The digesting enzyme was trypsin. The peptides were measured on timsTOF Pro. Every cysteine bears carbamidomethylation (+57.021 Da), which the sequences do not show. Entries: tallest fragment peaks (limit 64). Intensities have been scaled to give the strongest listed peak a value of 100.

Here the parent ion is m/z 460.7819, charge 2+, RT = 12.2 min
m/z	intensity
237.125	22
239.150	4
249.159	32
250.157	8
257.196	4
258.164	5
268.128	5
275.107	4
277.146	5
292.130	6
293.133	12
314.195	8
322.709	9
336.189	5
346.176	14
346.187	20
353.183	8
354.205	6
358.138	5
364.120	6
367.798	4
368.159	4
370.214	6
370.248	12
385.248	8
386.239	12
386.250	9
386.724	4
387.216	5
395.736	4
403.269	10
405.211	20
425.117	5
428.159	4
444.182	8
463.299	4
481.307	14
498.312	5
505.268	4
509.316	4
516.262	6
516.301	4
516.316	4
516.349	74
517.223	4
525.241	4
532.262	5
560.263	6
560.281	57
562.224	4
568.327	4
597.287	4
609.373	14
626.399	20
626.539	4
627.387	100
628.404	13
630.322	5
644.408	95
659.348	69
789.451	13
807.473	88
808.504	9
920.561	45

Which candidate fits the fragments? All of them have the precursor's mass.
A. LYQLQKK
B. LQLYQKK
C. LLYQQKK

Candidate A.

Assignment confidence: 95%
Fragment annotation: 403.27 [y3] | 516.35 [y4] | 644.41 [y5] | 322.71 [y5^2] | 807.47 [y6] | 405.21 [b3] | 257.20 [y2-H2O] | 386.24 [y3-NH3] | 627.39 [y5-NH3] | 314.20 [y5-NH3^2] | 249.16 [a2] | 920.56 [prec] | 292.13 [int(YQ)] | 370.25 [int(LQK)]